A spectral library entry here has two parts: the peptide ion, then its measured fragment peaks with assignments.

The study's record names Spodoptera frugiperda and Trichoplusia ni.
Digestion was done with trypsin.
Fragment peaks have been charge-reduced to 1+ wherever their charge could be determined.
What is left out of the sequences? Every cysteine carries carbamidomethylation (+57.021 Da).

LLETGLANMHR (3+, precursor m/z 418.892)
(120.08 11)
(123.96 2)
(129.10 10)
(136.08 17)
(140.07 6)
(143.12 28) (int GL-CO)
(147.11 3)
(149.02 11)
(157.13 3)
(159.08 5) (int TG)
(171.11 5) (int GL)
(173.09 3)
(175.12 34) (y1)
(185.09 11)
(195.08 6)
(197.13 3)
(199.18 56) (a2)
(213.09 6)
(215.14 11) (int LE-CO)
(227.18 13) (b2)
(243.13 4) (int LE)
(252.11 13)
(256.16 3)
(269.11 3) (int MH)
(272.16 4) (int TGL)
(288.12 5)
(312.18 12) (y2)
(314.65 4) (y5++)
(335.13 4)
(348.97 12)
(355.20 4)
(359.41 3)
(383.19 5)
(399.71 11) (y7++)
(443.22 21) (y3)
(511.24 6)
(533.26 5)
(540.24 5) (y4-NH3)
(542.26 4)
(549.31 4)
(557.26 44) (y4)
(569.77 4)
(570.29 5)
(611.27 13) (y5-NH3)
(628.30 100) (y5)
(696.38 12)
(741.39 11) (y6)
(798.41 48) (y7)
(899.46 28) (y8)
(1040.49 27)
Est. probability: 99%

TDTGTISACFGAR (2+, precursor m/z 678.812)
(169.13 9)
(171.08 3)
(173.13 3) (int IS-CO)
(175.12 12) (y1)
(178.24 5)
(185.09 1)
(187.14 2)
(189.09 7) (a2)
(197.13 2)
(201.12 3) (int IS)
(212.19 1)
(217.08 16) (b2)
(242.11 7) (int TGT-H2O)
(260.12 5) (int TGT)
(266.15 2)
(286.15 1) (y3-NH3)
(294.15 2)
(303.18 7) (y3)
(312.16 6)
(318.13 5) (b3)
(322.19 41)
(339.13 1)
(357.14 6) (b4-H2O)
(375.16 2)
(381.18 4)
(399.19 8)
(420.19 2)
(437.22 2)
(440.18 4)
(450.25 5) (y4)
(458.19 9) (b5-H2O)
(478.75 3)
(516.29 2)
(553.27 2)
(577.57 1)
(610.27 15) (y5)
(645.32 2)
(646.33 5)
(662.31 2)
(681.32 25) (y6)
(760.35 15)
(761.36 23)
(768.35 100) (y7)
(859.43 5)
(860.43 8)
(861.44 2)
(881.43 43) (y8)
(956.48 12)
(957.48 57)
(982.48 17) (y9)
(1039.50 38) (y10)
(1044.52 2)
(1122.56 2)
(1140.56 13) (y11)
(1241.65 1)
Est. probability: 99%